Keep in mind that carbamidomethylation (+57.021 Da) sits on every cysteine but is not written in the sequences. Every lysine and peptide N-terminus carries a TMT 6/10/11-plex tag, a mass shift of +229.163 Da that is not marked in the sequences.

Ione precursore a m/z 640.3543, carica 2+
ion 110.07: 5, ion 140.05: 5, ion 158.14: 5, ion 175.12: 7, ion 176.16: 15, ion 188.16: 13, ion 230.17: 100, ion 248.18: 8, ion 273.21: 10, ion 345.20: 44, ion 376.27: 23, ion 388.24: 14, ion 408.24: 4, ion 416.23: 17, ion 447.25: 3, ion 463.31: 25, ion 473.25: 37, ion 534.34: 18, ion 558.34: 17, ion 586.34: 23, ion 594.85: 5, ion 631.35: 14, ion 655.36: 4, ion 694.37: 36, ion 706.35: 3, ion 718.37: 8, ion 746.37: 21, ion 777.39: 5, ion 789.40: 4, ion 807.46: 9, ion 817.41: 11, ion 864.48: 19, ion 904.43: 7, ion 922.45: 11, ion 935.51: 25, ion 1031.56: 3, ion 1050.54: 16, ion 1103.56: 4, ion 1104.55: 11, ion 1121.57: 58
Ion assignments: 376.27 = y1; 463.31 = y2; 534.34 = y3; 694.37 = y4; 807.46 = y5; 864.48 = y6; 935.51 = y7; 345.20 = b1; 416.23 = b2; 473.25 = b3; 586.34 = b4; 746.37 = b5; 817.41 = b6; 904.43 = b7; 388.24 = a2; 558.34 = a4; 718.37 = a5; 789.40 = a6; 631.35 = parent-H2O 2+; 230.17 = tag ion
Peptide: DAGICASK
Certainty: 0.99
Other candidates: none in contention
PTMs: only the fixed ones; Chemical formula: C48[13C]8H96N12[15N]2O17S; Calculated mass: 1278.7008 Da; Explained intensity: 71%; Protein's organism: Nematostella vectensis; Measured neutral mass: 1278.694 Da

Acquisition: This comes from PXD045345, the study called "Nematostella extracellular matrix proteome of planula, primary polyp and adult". The sample is from Nematostella vectensis. Sample conditions: material: decellularized mesoglea (extracellular matrix). The digestion used trypsin. Data acquired on Q Exactive.